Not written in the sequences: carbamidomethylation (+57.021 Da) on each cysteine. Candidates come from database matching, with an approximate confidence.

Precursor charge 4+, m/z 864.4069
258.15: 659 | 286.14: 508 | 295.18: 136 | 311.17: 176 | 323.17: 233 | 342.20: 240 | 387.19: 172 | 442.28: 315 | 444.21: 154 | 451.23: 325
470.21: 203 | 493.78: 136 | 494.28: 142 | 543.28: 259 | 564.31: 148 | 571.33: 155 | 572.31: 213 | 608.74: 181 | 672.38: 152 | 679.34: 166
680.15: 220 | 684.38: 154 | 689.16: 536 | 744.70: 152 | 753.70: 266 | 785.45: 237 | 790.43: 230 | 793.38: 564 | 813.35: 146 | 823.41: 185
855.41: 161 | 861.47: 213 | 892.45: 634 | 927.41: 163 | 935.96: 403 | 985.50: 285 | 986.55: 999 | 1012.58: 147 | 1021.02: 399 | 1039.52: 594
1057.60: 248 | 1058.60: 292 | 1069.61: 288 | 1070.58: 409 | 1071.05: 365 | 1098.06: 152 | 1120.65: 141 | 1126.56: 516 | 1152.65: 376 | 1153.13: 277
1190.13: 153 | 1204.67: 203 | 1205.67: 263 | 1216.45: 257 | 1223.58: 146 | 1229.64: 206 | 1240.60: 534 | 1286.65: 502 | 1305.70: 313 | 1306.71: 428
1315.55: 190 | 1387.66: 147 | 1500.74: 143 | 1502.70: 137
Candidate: ANEFHDVNCEVVAVSVDSHFSHLAW(kyn)INTPR
Conf.: 0.35
Competing matches: -
Precursor neutral mass: 3453.598 Da
Marked peaks:
258.15: 659 = ? | 286.14: 508 = ? | 295.18: 136 = ? | 311.17: 176 = ? | 323.17: 233 = ? | 342.20: 240 = ? | 387.19: 172 = ? | 442.28: 315 = ? | 444.21: 154 = ? | 451.23: 325 = ?
470.21: 203 = ? | 493.78: 136 = ? | 494.28: 142 = ? | 543.28: 259 = ? | 564.31: 148 = ? | 571.33: 155 = ? | 572.31: 213 = ? | 608.74: 181 = b_10^2+ | 672.38: 152 = ? | 679.34: 166 = ?
680.15: 220 = ? | 684.38: 154 = ? | 689.16: 536 = ? | 744.70: 152 = ? | 753.70: 266 = ? | 785.45: 237 = ? | 790.43: 230 = y_6 | 793.38: 564 = ? | 813.35: 146 = b_7 | 823.41: 185 = ?
855.41: 161 = ? | 861.47: 213 = y_7 | 892.45: 634 = y_15^2+ | 927.41: 163 = b_8 | 935.96: 403 = y_16^2+ | 985.50: 285 = y_17^2+ | 986.55: 999 = ? | 1012.58: 147 = ? | 1021.02: 399 = y_18^2+ | 1039.52: 594 = ?
1057.60: 248 = ? | 1058.60: 292 = ? | 1069.61: 288 = ? | 1070.58: 409 = y_19^2+ | 1071.05: 365 = ? | 1098.06: 152 = ? | 1120.65: 141 = ? | 1126.56: 516 = ? | 1152.65: 376 = ? | 1153.13: 277 = ?
1190.13: 153 = ? | 1204.67: 203 = ? | 1205.67: 263 = ? | 1216.45: 257 = b_10 | 1223.58: 146 = ? | 1229.64: 206 = ? | 1240.60: 534 = ? | 1286.65: 502 = ? | 1305.70: 313 = ? | 1306.71: 428 = ?
1315.55: 190 = b_11 | 1387.66: 147 = ? | 1500.74: 143 = ? | 1502.70: 137 = ?

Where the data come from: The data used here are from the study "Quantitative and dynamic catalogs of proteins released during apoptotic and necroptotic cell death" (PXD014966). Source species: Homo sapiens. The sample: time: 3 h; method: label-free. Proteins were subjected to digestion with trypsin. Fragmentation was carried out by HCD.